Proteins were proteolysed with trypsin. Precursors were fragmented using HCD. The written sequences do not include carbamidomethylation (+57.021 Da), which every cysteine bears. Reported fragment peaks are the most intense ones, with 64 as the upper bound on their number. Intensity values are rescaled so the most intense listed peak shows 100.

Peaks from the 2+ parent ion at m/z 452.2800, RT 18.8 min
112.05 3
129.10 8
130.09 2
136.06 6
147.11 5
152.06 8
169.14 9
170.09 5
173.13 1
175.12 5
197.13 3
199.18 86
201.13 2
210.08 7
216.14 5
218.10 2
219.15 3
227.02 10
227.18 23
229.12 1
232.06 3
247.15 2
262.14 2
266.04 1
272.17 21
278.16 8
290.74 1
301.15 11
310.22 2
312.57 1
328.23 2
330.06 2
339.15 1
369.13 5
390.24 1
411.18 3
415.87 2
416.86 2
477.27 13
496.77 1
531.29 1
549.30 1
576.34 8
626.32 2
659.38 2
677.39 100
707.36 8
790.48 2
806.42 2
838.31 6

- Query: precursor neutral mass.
  First m/z − 1.00728, then × 2: 902.545 Da.

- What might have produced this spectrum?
  1. LITVSKDK, 0.99

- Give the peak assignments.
  129.10 y1-H2O; 130.09 y1-NH3; 147.11 y1; 173.13 TV-CO internal; 199.18 a2; 201.13 TV internal; 216.14 SK internal; 227.18 b2; 262.14 y2; 310.22 b3-H2O; 328.23 b3; 390.24 y3; 477.27 y4; 576.34 y5; 659.38 y6-H2O; 677.39 y6; 790.48 y7

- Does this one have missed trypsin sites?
  Missed cleavages: 1; C-terminal to K6.